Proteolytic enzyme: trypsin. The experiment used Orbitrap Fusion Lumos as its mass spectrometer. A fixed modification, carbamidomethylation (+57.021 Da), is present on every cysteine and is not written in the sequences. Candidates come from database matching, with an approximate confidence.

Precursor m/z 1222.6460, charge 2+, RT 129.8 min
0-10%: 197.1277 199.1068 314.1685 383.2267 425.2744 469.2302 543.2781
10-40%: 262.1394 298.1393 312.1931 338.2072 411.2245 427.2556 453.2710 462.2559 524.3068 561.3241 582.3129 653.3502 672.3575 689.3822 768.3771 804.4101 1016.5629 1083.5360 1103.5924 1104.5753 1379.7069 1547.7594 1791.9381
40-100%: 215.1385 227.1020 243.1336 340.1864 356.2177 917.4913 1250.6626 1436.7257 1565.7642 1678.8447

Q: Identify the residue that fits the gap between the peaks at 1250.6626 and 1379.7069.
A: Observed 129.0443, residue mass 129.0426, matched to glutamate (E).

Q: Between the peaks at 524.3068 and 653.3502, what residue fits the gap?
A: Observed difference: 129.0434. Matching residue: glutamate (E). Residue mass: 129.0426.

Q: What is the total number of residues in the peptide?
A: The peptide has 22 residues.

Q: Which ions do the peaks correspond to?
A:
| m/z | ion |
|---|---|
| 262.14 | y(2) |
| 462.26 | y(4) |
| 561.32 | y(5) |
| 689.38 | y(6) |
| 804.41 | y(7) |
| 917.49 | y(8) |
| 1016.56 | y(9) |
| 1103.59 | y(10) |
| 1250.66 | y(11) |
| 1379.71 | y(12) |
| 1436.73 | y(13) |
| 1565.76 | y(14) |
| 1678.84 | y(15) |
| 1791.94 | y(16) |
| 243.13 | b(2) |
| 356.22 | b(3) |
| 427.26 | b(4) |
| 524.31 | b(5) |
| 653.35 | b(6) |
| 672.36 | y(6)-17 |
| 1547.76 | y(14)-18 |
| 338.21 | b(3)-18 |
| 215.14 | a(2) |
| 199.11 | PE-28 internal |
| 227.10 | PE internal |
| 298.14 | APE internal |
| 340.19 | PEI internal |
| 411.22 | IAPE internal |
| 453.27 | PEII internal |
| 582.31 | PEIIE internal |

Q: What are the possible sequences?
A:
#1 EIIAPEIIEGEFSVLDQVSIDK: secure

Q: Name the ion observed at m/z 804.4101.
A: Assignment for m/z 804.4101: y(7), i.e. the last 7 residues (DQVSIDK), charge 1+.